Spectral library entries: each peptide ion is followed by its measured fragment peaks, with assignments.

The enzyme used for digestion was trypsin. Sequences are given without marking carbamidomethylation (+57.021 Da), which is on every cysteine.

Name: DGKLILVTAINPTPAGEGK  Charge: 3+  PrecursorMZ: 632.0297
136.076=570
147.113=243 "y1+"
155.081=87 "int TA-H2O"
157.133=108 "int AI-CO"
159.077=50
159.092=97
169.134=82
171.113=159
173.092=108 "int TA"
173.128=116 "int VT-CO"
175.120=165
183.113=134 "int VT-H2O"
185.128=116 "int AI"
185.165=149
187.144=102
197.128=52
199.108=109 "b4-NH3++"
199.180=147 "int LI-CO"
200.139=116 "int IN-CO"
201.123=130 "int VT"
204.134=121 "y2+"
207.113=49
212.102=88 "int NP"
215.139=103
219.149=151
227.175=49 "int LI"
228.135=188 "int IN"
233.165=126
235.144=140
242.150=50
249.159=105
261.158=87
283.142=50 "b3-H2O+"
355.161=102 "int PAGE"
378.697=138 "y8++"
390.197=126 "y4+"
411.757=304 "b8-H2O++"
414.233=92 "b4+"
418.693=84
420.760=98 "b8++"
447.277=176 "b9-H2O++"
527.321=166 "b5+"
540.270=96 "y6-H2O+"
558.287=865 "y6+"
640.406=176 "b6+"
659.338=164 "y7+"
669.315=92
738.372=97 "y8-H2O+"
739.486=162
756.387=999 "y8+"
776.372=73
781.380=215
804.428=83
822.516=203 "b8-H2O+"
835.440=110
840.521=75 "b8+"
853.411=107 "y9-NH3+"
870.436=407 "y9+"
880.445=121
881.406=143
893.545=139 "b9-H2O+"
900.469=138
911.560=365 "b9+"
1001.554=94
ID confidence: high

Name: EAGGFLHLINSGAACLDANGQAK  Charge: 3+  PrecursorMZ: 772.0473
173.092=113 "a2+"
183.077=97 "b2-H2O+"
184.071=67 "int NS-H2O"
201.087=73 "b2+"
202.082=69 "int NS"
215.049=54
216.099=52 "int SGA"
218.150=114 "y2+"
232.075=146 "int AC"
246.127=144 "int CL-CO"
251.150=49 "int LH"
259.104=56 "int NSG"
274.121=53 "int CL"
330.140=46 "int NSGA"
346.208=48 "y3+"
389.147=80 "int CLD"
403.230=183 "y4+"
416.190=53
444.185=64 "b5-H2O+"
480.222=48
488.730=116 "y9++"
517.272=193 "y5+"
552.286=78
561.292=64 "b11-H2O++"
580.791=109
588.310=399 "y6+"
589.800=47 "b12-H2O++"
590.298=73 "b12-NH3++"
598.803=74 "b12++"
625.329=107
625.815=74 "b13-NH3++"
634.325=48 "b13++"
686.313=73 "y7-NH3+"
694.330=102 "b7-H2O+"
703.337=999 "y7+"
712.340=94 "b7+"
713.332=54
738.436=59
799.397=56 "y8-NH3+"
807.417=166 "b8-H2O+"
816.420=739 "y8+"
825.426=160 "b8+"
852.463=46
920.498=228 "b9-H2O+"
938.508=202 "b9+"
959.427=84 "y9-NH3+"
976.451=607 "y9+"
1034.546=91 "b10-H2O+"
1047.489=375 "y10+"
1052.555=70 "b10+"
1053.546=47
1057.525=61 "y21++"
1118.531=78 "y11+"
1121.567=48 "b11-H2O+"
1139.578=58 "b11+"
1160.583=47
1175.547=82 "y12+"
1178.599=126 "b12-H2O+"
1196.597=82 "b12+"
1249.627=111 "b13-H2O+"
1267.643=176 "b13+"
1320.669=96 "b14-H2O+"
1338.680=210 "b14+"
1376.631=50 "y14+"
ID confidence: high

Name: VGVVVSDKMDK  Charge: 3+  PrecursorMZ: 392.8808
84.045=25
84.081=148 "immonium K-NH3"
86.097=999
101.071=62
104.053=30 "immonium M"
110.071=29
120.081=272
129.102=656 "a2+"
130.086=94 "y1-NH3+"
136.075=229
143.117=37
147.113=194 "y1+"
149.023=218
157.097=371 "b2+"
157.133=61
158.092=31
167.034=26
171.113=153
171.149=380
175.119=378
185.129=24
185.165=85
187.107=58
191.118=70
199.144=199
211.144=92
219.113=85
235.145=24
253.658=32
256.165=302 "b3+"
262.140=32 "y2+"
275.171=164
285.155=24
288.202=52
322.187=32
327.240=26 "a4+"
339.686=122
355.233=26 "b4+"
358.188=66
359.240=103
376.197=50
387.272=26
388.254=112
411.704=160 "y7++"
461.239=226 "y8++"
482.254=161
487.323=107
521.271=94 "y4+"
531.787=68
539.286=165 "y10++"
577.228=27
598.358=54
602.326=51
615.382=112
636.305=66 "y5+"
655.377=23
672.403=607
676.297=28
686.346=53
705.320=22 "y6-H2O+"
723.333=462 "y6+"
804.400=25
822.402=408 "y7+"
921.468=156 "y8+"
ID confidence: high

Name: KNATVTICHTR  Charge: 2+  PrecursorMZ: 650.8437
96.084=55
101.107=102 "a1+"
110.071=102 "immonium H"
129.102=999
133.503=50
147.112=68
174.366=42
175.118=217 "y1+"
186.086=45 "int NA"
208.106=45
209.092=53
226.119=99 "b2-NH3+"
243.145=184 "b2+"
276.165=45 "y2+"
296.170=48 "b3-H2O+"
297.154=83 "b3-NH3+"
314.182=74 "b3+"
359.027=71
380.193=52
408.570=48
418.262=43
435.199=62
496.286=70 "b5-H2O+"
496.365=45
514.297=66 "b5+"
522.302=54
559.296=51
573.251=90 "y4+"
586.326=65
586.788=55 "y10++"
587.297=67
619.820=52
633.313=62
641.843=311 "precursor-H2O++"
642.332=479 "precursor-NH3++"
686.339=104 "y5+"
787.388=692 "y6+"
886.452=303 "y7+"
987.503=406 "y8+"
1058.543=429 "y9+"
1172.582=406 "y10+"
1183.532=53
ID confidence: high

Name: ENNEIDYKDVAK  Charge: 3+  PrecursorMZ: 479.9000
102.055=354 "a1+"
110.071=91
120.081=110
129.066=91
129.102=999 "y1-H2O+"
130.086=342 "y1-NH3+"
136.075=696 "immonium Y"
141.065=48
147.113=696 "y1+"
159.077=94
181.060=266
187.071=102
198.087=98
199.071=107
200.139=105 "y2-H2O+"
201.123=91 "y2-NH3+"
208.072=48
209.056=166
215.139=133
216.097=161 "a2+"
218.150=283 "y2+"
226.082=520 "b2-H2O+"
229.094=46 "int NN"
229.118=98 "int ID"
244.093=308 "b2+"
251.102=131
292.166=53 "int YK"
317.217=357 "y3+"
323.097=197
324.081=98
340.120=185 "b3-H2O+"
341.109=103 "b3-NH3+"
362.205=886 "y6++"
407.120=93
410.712=113 "y7-H2O++"
419.719=661 "y7++"
420.727=73
432.244=495 "y4+"
434.128=181
435.115=54
452.140=105
469.165=53 "b4-H2O+"
470.797=49
476.260=348 "y8++"
502.194=364
520.206=199
522.218=94 "int DYKD"
531.777=303 "y9-H2O++"
537.229=47
540.780=49 "y9++"
560.340=262 "y5+"
580.283=47
589.291=148 "y10-NH3++"
589.784=46
597.798=125 "y10++"
660.312=93
673.317=120
700.472=95
723.405=265 "y6+"
772.377=113
820.420=98 "y7-H2O+"
829.513=103
838.425=441 "y7+"
951.519=157 "y8+"
ID confidence: high